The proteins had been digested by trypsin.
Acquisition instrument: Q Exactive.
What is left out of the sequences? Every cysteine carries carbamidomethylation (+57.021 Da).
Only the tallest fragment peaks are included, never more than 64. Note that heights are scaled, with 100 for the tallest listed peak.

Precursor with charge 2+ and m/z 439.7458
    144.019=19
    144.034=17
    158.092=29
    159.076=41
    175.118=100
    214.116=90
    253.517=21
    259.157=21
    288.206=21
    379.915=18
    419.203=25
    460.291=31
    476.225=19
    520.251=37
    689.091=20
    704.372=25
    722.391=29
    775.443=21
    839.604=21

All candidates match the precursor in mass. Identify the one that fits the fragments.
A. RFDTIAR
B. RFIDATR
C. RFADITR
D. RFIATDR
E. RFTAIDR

It's A: RFDTIAR. b and y ion matches: 6 for A, 3 for B, 3 for C, 3 for D and 3 for E.

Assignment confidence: fairly confident, 95%
Fragment ions: {"y1-NH3": 158.09, "y1": 175.12, "b3": 419.20, "y4": 460.29, "b4": 520.25, "b6": 704.37, "y6": 722.39}